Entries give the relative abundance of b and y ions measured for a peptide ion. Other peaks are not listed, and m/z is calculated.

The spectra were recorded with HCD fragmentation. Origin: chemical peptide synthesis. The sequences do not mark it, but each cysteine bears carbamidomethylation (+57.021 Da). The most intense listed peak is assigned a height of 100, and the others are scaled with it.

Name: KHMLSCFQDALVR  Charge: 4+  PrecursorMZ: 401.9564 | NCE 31
	387.271 → 100 y3
	274.187 → 92 y2
	175.119 → 79 y1
	573.336 → 37 y5
	458.309 → 33 y4
	379.178 → 21 b6^2
	757.348 → 17 b6
	504.750 → 16 y8^2
	452.712 → 15 b7^2
	510.286 → 14 b4
	397.202 → 11 b3
	266.161 → 8 b2
	574.255 → 7 b9^2
	597.318 → 7 b5
	904.417 → 6 b7
	516.741 → 4 b8^2
	299.163 → 4 b5^2

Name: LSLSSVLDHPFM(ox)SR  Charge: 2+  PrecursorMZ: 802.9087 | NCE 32
	653.308 → 100 y5
	790.366 → 90 y6
	201.123 → 64 b2
	1018.477 → 51 y8
	905.393 → 44 y7
	746.367 → 34 y13^2
	646.309 → 29 y11^2
	702.851 → 28 y12^2
	1291.610 → 21 y11
	952.510 → 20 b9
	1117.546 → 18 y9
	1204.578 → 18 y10
	175.119 → 18 y1
	602.793 → 17 y10^2
	401.239 → 12 b4
	262.151 → 12 y2
	587.340 → 8 b6
	509.742 → 8 y8^2
	815.451 → 8 b8
	409.186 → 7 y3
	556.255 → 7 y4
	314.207 → 7 b3
	488.271 → 5 b5
	453.200 → 5 y7^2
	1404.694 → 4 y12
	1196.631 → 3 b11
	1049.563 → 3 b10

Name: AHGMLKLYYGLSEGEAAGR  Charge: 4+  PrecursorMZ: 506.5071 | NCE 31
	374.215 → 100 y4
	303.178 → 62 y3
	560.279 → 49 y6
	209.103 → 33 b2
	232.140 → 29 y2
	503.257 → 18 y5
	175.119 → 14 y1
	510.249 → 12 b5
	567.792 → 10 b10^2
	624.334 → 8 b11^2
	266.125 → 7 b3
	689.321 → 7 y7
	397.165 → 7 b4
	667.850 → 6 b12^2
	187.611 → 6 y4^2
	760.882 → 5 b14^2
	751.428 → 4 b7
	638.344 → 4 b6
	776.353 → 4 y8
	457.749 → 4 b8^2
	1134.576 → 4 b10
	914.492 → 3 b8
	1247.661 → 3 b11
	539.281 → 3 b9^2
	1077.555 → 3 b9
	376.218 → 2 b7^2
	280.643 → 1 y6^2
	152.092 → 1 y3^2
	555.265 → 1 y11^2

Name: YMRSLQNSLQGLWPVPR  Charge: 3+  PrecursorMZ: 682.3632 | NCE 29
	468.293 → 100 y4
	654.372 → 67 y5
	824.478 → 59 y7
	952.536 → 47 y8
	1093.546 → 22 b9
	779.387 → 22 b6
	272.172 → 21 y2
	980.462 → 18 b8
	639.817 → 16 b11^2
	767.456 → 14 y6
	1391.710 → 13 b12
	175.119 → 12 y1
	490.735 → 12 b8^2
	789.398 → 12 b13^2
	1278.626 → 9 b11
	327.690 → 8 y5^2
	611.306 → 7 b10^2
	234.650 → 7 y4^2
	390.197 → 7 b6^2
	447.219 → 6 b7^2
	371.240 → 5 y3

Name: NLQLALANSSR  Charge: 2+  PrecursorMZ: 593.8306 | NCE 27
	718.384 → 100 y7
	831.468 → 85 y8
	959.527 → 59 y9
	356.193 → 58 b3
	647.347 → 55 y6
	534.263 → 54 y5
	228.134 → 29 b2
	463.226 → 25 y4
	469.277 → 18 b4
	540.314 → 11 b5
	480.267 → 9 y9^2
	349.183 → 6 y3
	653.398 → 4 b6
	536.809 → 3 y10^2
	262.151 → 3 y2
	175.119 → 2 y1
	724.435 → 1 b7
	324.177 → 1 y6^2
	1072.611 → 1 y10
	359.696 → 1 y7^2
	925.510 → 1 b9
	416.238 → 1 y8^2

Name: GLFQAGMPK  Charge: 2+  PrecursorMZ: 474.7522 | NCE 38
	244.166 → 100 y2
	503.265 → 28 y5
	147.113 → 21 y1
	171.113 → 11 b2
	631.323 → 10 y6
	778.392 → 9 y7
	432.228 → 9 y4
	375.206 → 6 y3
	318.181 → 1 b3

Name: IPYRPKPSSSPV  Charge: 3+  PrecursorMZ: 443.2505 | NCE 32
	215.139 → 100 y2
	607.830 → 73 y11^2
	118.086 → 18 y1
	477.772 → 13 y9^2
	557.306 → 12 b10^2
	559.304 → 10 y10^2
	302.171 → 10 y3
	573.288 → 10 y6
	954.537 → 7 y9
	798.436 → 6 y8
	530.309 → 5 b4

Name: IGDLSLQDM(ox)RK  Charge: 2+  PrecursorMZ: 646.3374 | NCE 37
	286.140 → 100 b3
	893.451 → 32 y7
	450.249 → 27 y3
	693.335 → 24 y5
	806.419 → 18 y6
	171.113 → 14 b2
	565.276 → 12 y4
	447.229 → 12 y7^2
	589.795 → 11 y10^2
	1178.583 → 10 y10
	503.771 → 9 y8^2
	486.256 → 6 b5
	403.713 → 6 y6^2
	303.214 → 6 y2
	1006.535 → 5 y8
	561.285 → 5 y9^2
	399.224 → 3 b4
	347.171 → 2 y5^2
	1121.562 → 2 y9
	147.113 → 2 y1